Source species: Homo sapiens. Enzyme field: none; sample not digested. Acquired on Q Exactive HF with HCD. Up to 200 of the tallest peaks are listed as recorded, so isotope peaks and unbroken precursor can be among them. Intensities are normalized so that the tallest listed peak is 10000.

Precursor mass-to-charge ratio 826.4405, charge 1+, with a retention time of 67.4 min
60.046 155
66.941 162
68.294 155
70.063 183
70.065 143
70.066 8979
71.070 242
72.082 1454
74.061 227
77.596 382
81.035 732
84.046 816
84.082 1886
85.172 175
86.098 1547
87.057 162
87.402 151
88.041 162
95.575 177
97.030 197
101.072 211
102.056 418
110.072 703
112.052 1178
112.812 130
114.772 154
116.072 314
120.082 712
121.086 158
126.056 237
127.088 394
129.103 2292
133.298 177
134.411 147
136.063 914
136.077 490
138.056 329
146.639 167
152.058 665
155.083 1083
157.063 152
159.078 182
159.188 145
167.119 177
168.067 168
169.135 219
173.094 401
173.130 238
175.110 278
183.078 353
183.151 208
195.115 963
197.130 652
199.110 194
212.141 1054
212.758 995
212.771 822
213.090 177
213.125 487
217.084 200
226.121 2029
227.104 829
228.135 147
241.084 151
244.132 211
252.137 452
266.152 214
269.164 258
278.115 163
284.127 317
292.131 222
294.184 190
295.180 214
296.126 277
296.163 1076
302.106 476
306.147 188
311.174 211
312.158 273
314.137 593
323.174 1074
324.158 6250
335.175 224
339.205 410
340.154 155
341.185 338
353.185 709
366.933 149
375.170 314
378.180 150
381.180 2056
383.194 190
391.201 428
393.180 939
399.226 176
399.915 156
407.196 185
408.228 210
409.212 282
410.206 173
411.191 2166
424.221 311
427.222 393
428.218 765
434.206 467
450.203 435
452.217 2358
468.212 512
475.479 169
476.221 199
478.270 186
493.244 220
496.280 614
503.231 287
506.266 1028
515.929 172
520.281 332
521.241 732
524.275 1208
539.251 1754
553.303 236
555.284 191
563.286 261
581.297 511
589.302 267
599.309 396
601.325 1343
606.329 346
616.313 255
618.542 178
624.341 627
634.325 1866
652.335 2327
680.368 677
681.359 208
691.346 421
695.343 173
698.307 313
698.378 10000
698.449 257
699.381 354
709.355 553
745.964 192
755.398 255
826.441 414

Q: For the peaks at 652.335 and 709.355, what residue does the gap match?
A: A gap of 57.020 fits glycine (G), residue mass 57.021.

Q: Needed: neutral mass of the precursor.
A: 825.433 Da; that is (m/z − 1.00728) times 1.

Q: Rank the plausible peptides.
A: AGPPESLGV, 99%

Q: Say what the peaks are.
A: 175.110 y2 +GV, 601.325 y6, 698.378 y7 +P, 755.398 y8 +G, 226.121 b3 +AGP, 323.174 b4 +P, 452.217 b5 +E, 539.251 b6 +S, 652.335 b7 +L, 709.355 b8 +G, 680.368 y7-H2O, 434.206 b5-H2O, 521.241 b6-H2O, 634.325 b7-H2O, 691.346 b8-H2O, 101.072 a2, 295.180 a4, 424.221 a5, 624.341 a7, 681.359 a8, 826.441 prec, 127.088 int GP-CO, 155.083 int GP, 167.119 int PP-CO, 195.115 int PP, 199.110 int PE-CO, 217.084 int ES, 227.104 int PE, 252.137 int GPP, 296.126 int PES-H2O, 306.147 int PPE-H2O, 314.137 int PES, 324.158 int PPE, 381.180 int GPPE, 411.191 int PPES, 427.222 int PESL, 524.275 int PPESL, 581.297 int PPESLG, 60.046 imm(S), 70.066 imm(P), 72.082 imm(V), 84.046 imm(E-H2O), 86.098 imm(L/I), 102.056 imm(E), 71.070 imm(P) iso1, 699.381 y7 iso1

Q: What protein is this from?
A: Nuclear receptor corepressor 2 (NCOR2, Q9Y618), residues 1178 to 1186.

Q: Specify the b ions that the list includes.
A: b3, b4, b5, b6, b7 and b8.

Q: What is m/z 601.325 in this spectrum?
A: Peak m/z 601.325 -> y6: the last 6 residues (PESLGV), charge 1+.